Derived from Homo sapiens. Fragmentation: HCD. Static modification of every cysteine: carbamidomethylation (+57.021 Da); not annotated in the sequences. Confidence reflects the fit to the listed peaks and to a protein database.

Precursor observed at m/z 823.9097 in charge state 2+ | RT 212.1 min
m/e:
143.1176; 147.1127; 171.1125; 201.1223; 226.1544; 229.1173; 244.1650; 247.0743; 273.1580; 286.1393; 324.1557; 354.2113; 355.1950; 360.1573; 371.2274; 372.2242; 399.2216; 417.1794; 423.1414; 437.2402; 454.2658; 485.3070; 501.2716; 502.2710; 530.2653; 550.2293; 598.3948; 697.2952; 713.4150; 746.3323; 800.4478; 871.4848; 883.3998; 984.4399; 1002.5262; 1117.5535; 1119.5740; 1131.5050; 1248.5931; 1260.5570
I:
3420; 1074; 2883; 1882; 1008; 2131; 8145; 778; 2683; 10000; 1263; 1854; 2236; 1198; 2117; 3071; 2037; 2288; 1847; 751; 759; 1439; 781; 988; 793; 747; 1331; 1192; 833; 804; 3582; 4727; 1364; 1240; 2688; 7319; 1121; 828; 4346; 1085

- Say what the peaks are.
  y1 +K	147.1127
y2 +P	244.1650
y3 +Q	372.2242
y4 +L	485.3070
y5 +I	598.3948
y6 +D	713.4150
y7 +S	800.4478
y8 +A	871.4848
y9 +M	1002.5262
y10 +D	1117.5535
y11 +M	1248.5931
b2 +GI	171.1125
b3 +D	286.1393
b4 +L	399.2216
b5 +M	530.2653
y2-H2O	226.1544
y3-H2O	354.2113
y3-NH3	355.1950
a2	143.1176
a4	371.2274
a5	502.2710
internal-ID-CO	201.1223
internal-ID	229.1173
internal-MD	247.0743
internal-DLM	360.1573

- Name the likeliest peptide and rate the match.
  GIDLMDMASDILQPK (high)

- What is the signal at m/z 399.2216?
  m/z 399.2216 is b4: the first 4 residues (GIDL), charge 1+.

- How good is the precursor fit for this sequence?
  Theoretical m/z 823.9100; mass error -0.4 ppm.

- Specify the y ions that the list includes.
  y1, y2, y3, y4, y5, y6, y7, y8, y9, y10 and y11.